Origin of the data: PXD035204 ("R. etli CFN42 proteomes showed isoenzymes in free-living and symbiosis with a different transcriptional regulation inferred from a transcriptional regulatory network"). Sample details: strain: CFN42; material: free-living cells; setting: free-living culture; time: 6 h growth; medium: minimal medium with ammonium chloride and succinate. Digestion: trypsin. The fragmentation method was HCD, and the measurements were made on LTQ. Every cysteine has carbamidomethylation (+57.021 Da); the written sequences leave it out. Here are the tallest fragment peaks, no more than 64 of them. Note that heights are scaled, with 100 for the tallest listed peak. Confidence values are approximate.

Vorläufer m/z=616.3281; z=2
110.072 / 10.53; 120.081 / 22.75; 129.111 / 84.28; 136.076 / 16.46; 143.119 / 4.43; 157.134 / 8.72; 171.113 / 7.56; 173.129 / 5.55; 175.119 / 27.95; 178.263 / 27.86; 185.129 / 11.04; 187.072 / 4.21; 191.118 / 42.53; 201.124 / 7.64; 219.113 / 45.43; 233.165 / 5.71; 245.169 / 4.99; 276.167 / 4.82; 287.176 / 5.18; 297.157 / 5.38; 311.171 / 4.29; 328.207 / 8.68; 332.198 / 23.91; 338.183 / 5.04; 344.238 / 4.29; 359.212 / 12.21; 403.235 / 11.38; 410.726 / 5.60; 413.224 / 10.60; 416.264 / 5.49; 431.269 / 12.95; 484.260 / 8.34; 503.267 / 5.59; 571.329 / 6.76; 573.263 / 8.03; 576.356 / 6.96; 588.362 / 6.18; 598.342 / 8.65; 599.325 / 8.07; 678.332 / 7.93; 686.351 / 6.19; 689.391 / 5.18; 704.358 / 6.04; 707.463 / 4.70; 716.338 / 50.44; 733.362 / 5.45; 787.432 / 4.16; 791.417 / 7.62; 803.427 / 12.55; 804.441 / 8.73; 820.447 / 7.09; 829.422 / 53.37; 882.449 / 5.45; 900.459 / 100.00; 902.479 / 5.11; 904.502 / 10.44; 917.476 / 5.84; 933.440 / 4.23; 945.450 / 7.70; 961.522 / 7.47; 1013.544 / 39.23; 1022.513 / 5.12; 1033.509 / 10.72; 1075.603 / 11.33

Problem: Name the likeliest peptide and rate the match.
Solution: AFIALTNYYR
Estimated confidence: 99%

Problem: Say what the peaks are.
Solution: 120.081: imm F | 136.076: imm Y | 157.134: internal IA-CO | 175.119: y1+ | 185.129: internal IA | 191.118: a2+ | 219.113: b2+ | 332.198: b3+ | 338.183: y2+ | 403.235: b4+ | 716.338: y5+ | 829.422: y6+ | 882.449: y7-H2O+ | 900.459: y7+ | 1013.544: y8+

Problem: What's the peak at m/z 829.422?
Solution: m/z 829.422 is identified as y6+, representing the last 6 residues (LTNYYR), charge 1+.

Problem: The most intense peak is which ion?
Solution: The peak at m/z 900.459 is y7+: the last 7 residues (ALTNYYR), charge 1+.

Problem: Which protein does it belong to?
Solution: exopolyphosphatase (ppx2, Q2KA41), residues 400 to 409.